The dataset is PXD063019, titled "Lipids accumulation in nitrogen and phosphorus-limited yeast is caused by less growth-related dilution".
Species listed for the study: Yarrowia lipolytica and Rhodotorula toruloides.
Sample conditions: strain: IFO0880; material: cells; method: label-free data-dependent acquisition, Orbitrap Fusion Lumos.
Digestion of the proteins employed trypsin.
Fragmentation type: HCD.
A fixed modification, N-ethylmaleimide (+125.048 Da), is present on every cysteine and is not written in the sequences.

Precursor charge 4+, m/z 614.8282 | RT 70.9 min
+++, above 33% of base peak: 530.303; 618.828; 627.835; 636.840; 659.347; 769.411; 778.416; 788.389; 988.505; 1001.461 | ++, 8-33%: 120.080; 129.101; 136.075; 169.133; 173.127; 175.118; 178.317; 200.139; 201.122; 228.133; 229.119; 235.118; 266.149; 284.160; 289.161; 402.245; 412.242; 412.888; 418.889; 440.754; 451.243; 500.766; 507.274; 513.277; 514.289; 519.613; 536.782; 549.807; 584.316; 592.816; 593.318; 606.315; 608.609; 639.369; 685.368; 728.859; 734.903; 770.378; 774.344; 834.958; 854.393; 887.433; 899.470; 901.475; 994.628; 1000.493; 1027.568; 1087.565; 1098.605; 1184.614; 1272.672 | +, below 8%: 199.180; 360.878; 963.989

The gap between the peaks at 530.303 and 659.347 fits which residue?
A difference of 129.044 is observed; it matches glutamate (E), residue mass 129.043.

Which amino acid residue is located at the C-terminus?
It is arginine (R).

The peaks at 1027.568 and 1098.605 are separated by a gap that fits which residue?
The gap equals 71.037 and corresponds to alanine (A), which has a residue mass of 71.037.

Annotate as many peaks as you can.
120.080 (imm(F)), 136.075 (imm(Y)), 173.127 (internal SL-CO), 175.118 (y1), 200.139 (internal IN-CO), 201.122 (internal SL), 228.133 (internal IN), 235.118 (internal PH), 266.149 (internal SPV-H2O), 284.160 (internal SPV), 289.161 (y2), 402.245 (y3), 412.242 (b7++), 440.754 (b8++), 451.243 (y7++), 513.277 (y4-NH3), 514.289 (b9++), 530.303 (y4), 549.807 (b10++), 584.316 (b11-H2O++), 592.816 (y10++), 593.318 (b11++), 627.835 (b12-H2O++), 636.840 (b12++), 639.369 (b5), 659.347 (y5), 685.368 (b13++), 734.903 (b14++), 769.411 (b15-H2O++), 770.378 (y6-H2O), 778.416 (b15++), 788.389 (y6), 834.958 (b16++), 899.470 (b17++), 901.475 (y7), 963.989 (b18++), 988.505 (y8), 1027.568 (b9), 1087.565 (y9), 1098.605 (b10), 1184.614 (y10), 1272.672 (b12)

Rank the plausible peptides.
KYPHIALGFASSPVSLEEQINR
Est. probability: 99%

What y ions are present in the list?
y1, y2, y3, y4, y5, y6, y7, y8, y9 and y10.

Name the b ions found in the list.
b5, b7, b8, b9, b10, b11, b12, b13, b14, b15, b16, b17 and b18.

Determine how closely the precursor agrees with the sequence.
m/z calculated: 614.8288. Resulting error: -0.9 ppm.